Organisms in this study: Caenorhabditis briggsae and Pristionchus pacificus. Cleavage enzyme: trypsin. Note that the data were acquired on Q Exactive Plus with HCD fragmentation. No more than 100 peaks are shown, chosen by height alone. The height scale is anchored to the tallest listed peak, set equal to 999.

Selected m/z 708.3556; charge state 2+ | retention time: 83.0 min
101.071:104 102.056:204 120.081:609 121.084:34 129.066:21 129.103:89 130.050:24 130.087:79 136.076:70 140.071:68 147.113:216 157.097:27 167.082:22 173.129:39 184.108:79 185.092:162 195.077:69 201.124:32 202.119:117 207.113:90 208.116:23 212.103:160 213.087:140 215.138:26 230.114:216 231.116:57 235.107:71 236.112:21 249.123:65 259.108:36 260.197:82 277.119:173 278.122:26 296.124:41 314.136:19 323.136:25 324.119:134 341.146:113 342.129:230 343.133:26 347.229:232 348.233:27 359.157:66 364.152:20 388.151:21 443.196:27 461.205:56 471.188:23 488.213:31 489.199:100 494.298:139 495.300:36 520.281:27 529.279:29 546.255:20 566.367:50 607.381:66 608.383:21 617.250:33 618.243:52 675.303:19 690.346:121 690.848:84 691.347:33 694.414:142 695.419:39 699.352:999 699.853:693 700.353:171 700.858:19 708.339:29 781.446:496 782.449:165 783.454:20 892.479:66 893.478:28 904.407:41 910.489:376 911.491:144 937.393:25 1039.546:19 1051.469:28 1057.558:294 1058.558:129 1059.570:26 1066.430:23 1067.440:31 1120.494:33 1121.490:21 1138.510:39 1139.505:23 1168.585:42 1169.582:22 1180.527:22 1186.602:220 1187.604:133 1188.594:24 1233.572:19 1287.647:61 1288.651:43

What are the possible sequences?
QTEFESSLFSIK [99%]

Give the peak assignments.
699.352 (parent-H2O(2+)), 699.853 (parent-H2O(2+) 13C), 120.081 (immonium F), 781.446 (y7), 910.489 (y8), 1057.558 (y9), 347.229 (y3), 342.129 (b3-NH3), 1186.602 (y10), 230.114 (b2), 147.113 (y1), 102.056 (immonium E), 277.119 (internal EF), 700.353 (parent-H2O(2+) 13C2), 782.449 (y7 13C), 212.103 (b2-H2O), 911.491 (y8 13C), 694.414 (y6), 213.087 (b2-NH3), 494.298 (y4), 1187.604 (y10 13C), 1058.558 (y9 13C), 202.119 (a2), 341.146 (b3-H2O), 101.071 (a1), 489.199 (b4-NH3), 207.113 (internal FS-CO), 129.103 (y1-H2O), 260.197 (y2), 130.087 (y1-NH3), 235.107 (internal FS), 359.157 (b3), 892.479 (y8-H2O), 607.381 (y5), 249.123 (internal EF-CO), 1287.647 (y11), 231.116 (b2 13C), 618.243 (b5-NH3), 1288.651 (y11 13C), 1168.585 (y10-H2O), 904.407 (b8-H2O), 695.419 (y6 13C), 1138.510 (b10-H2O), 173.129 (internal SL-CO), 495.300 (y4 13C), 259.108 (internal EF-H2O), 121.084 (immonium F 13C), 201.124 (internal SL), 488.213 (b4-H2O), 529.279 (y9(2+)), 893.478 (y8-H2O 13C), 1051.469 (b9-H2O), 348.233 (y3 13C), 520.281 (y9-H2O(2+)), 278.122 (internal EF 13C), 343.133 (b3-NH3 13C), 1059.570 (y9 13C2), 1139.505 (b10-H2O 13C), 208.116 (internal FS-CO 13C), 1169.582 (y10-H2O 13C), 608.383 (y5 13C), 236.112 (internal FS 13C), 364.152 (internal FES), 783.454 (y7 13C2), 1039.546 (y9-H2O), 700.858 (parent-H2O(2+) 13C3)

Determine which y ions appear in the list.
y1, y2, y3, y4, y5, y6, y7, y8, y9, y10 and y11.

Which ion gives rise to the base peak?
Peak m/z 699.352 -> parent-H2O(2+): the whole peptide after loss of water.

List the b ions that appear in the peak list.
b2 and b3.

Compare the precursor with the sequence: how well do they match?
From the calculated m/z, 708.3563, an error of -1.0 ppm follows.